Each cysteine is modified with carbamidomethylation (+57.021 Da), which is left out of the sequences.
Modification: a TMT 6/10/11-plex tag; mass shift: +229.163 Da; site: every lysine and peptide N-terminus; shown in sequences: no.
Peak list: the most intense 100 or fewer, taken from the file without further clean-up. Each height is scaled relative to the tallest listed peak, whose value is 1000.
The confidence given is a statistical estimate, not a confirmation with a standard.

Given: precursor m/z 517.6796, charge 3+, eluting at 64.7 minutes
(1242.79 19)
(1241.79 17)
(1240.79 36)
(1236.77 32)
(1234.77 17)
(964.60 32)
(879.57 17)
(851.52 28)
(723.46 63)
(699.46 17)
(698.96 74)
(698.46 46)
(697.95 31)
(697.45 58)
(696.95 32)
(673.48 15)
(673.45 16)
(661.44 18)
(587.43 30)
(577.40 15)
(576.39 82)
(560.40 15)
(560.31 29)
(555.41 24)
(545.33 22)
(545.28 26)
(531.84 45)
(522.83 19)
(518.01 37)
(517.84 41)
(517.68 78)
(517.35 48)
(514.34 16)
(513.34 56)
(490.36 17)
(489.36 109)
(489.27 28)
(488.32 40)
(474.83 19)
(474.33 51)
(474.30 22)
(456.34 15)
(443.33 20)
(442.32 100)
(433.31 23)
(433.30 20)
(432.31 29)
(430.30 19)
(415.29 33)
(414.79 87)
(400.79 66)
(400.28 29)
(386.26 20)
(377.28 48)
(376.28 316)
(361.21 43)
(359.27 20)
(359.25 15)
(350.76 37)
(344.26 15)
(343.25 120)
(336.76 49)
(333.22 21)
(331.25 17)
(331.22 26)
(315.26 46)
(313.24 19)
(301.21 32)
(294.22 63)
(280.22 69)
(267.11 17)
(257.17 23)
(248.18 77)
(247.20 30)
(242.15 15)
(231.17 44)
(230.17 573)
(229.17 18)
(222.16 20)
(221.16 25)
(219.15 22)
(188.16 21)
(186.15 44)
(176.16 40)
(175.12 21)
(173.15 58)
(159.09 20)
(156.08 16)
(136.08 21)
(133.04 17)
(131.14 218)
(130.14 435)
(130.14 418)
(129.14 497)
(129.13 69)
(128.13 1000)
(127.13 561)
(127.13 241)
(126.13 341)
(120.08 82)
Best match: KLQFSLK
How sure: near certain
Modified residues: only the fixed ones
Formula: C65[13C]12H130N13[15N]3O16
Mass error: +0.3 ppm
Cleavages seen: 6 of 6
From protein: Transcription factor BTF3 (Btf3, Q64152)
Protein positions: 85-91
Species: Mus musculus
Order not fixed by the main ion series: none
Interpreted peaks: y1 (376.28); y2 (489.36); y3 (576.39); y4 (723.46); y5 (851.52); y6 (964.60); b1 (587.43); b1(2+) (294.22); b2(2+) (350.76); b3(2+) (414.79); b4(2+) (488.32); b5(2+) (531.84); y1-NH3 (359.25); y6-NH3(2+) (474.30); b5-H2O(2+) (522.83); prec(3+) (517.68); F immonium (120.08); cleaved tag (230.17); reporter ion (126.13); reporter ion (127.13); reporter ion (127.13); reporter ion (128.13); reporter ion (129.13); reporter ion (129.14); reporter ion (130.14); reporter ion (130.14); reporter ion (131.14); cleaved tag iso1 (231.17); y1 iso1 (377.28); b3(2+) iso1 (415.29); y2 iso1 (490.36); prec(3+) iso1 (518.01); y3 iso1 (577.40)

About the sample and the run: Biological source: Mus musculus. Sample details: material: liver. The protein sample was treated with trypsin for digestion. Spectrometer: Q Exactive HF.